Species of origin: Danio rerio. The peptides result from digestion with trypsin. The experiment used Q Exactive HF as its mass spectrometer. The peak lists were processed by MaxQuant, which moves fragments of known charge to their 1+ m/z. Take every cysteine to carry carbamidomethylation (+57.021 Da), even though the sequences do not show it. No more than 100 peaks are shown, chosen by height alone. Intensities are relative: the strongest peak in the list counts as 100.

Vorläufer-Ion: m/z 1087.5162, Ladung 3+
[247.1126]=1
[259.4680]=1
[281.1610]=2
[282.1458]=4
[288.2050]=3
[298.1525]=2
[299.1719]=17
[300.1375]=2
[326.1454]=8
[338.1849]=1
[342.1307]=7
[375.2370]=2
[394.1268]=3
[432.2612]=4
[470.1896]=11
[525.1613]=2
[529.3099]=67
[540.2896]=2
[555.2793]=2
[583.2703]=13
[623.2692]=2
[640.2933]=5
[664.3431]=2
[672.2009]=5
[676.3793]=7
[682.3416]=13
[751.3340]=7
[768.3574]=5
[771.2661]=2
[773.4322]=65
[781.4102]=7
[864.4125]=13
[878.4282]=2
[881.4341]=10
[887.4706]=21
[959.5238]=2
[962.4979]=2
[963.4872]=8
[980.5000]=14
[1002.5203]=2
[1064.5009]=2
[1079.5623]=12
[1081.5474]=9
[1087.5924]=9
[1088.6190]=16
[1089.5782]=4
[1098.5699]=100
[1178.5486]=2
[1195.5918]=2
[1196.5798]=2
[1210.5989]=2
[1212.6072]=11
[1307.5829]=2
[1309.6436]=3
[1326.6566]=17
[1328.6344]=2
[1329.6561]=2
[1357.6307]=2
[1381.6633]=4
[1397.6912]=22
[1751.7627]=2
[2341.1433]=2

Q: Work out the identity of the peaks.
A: y10 at 1098.5699, y5 at 529.3099, y7 at 773.4322, y13 at 1397.6912, y8 at 887.4706, y12 at 1326.6566, b3 at 299.1719, b9 at 980.5000, int PDEQIV at 682.3416, int PDEQI at 583.2703, b8-NH3 at 864.4125, b10 at 1079.5623, int PDEQ at 470.1896, y11 at 1212.6072, b8 at 881.4341, y10-NH3 at 1081.5474, int NNP at 326.1454, b9-NH3 at 963.4872, int PDE at 342.1307, y6 at 676.3793, b7-NH3 at 751.3340, b6 at 640.2933, b7 at 768.3574, y4 at 432.2612, b3-NH3 at 282.1458, y12-NH3 at 1309.6436, y2 at 288.2050, int YDD at 394.1268, y11-NH3 at 1195.5918, b11 at 1210.5989, a12 at 1329.6561, b12 at 1357.6307, b9-H2O at 962.4979, b3-H2O at 281.1610, b6-NH3 at 623.2692, y3 at 375.2370

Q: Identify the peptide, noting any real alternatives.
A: QGIPDEQIVVMM(+15.99)YDDIANNPNNPFPGSIR
Confidence: very likely, 85%
Lower-ranked matches: QGIPDEQIVVM(+15.99)MYDDIANNPNNPFPGSIR [long shot, 15%]
The site of the modification is ambiguous.

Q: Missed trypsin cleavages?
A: No site was missed.

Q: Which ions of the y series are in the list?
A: y2, y3, y4, y5, y6, y7, y8, y10, y11, y12 and y13.

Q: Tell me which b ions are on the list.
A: b3, b6, b7, b8, b9, b10, b11 and b12.

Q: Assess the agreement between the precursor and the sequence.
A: The expected m/z is 1087.5165, making the error -0.3 ppm.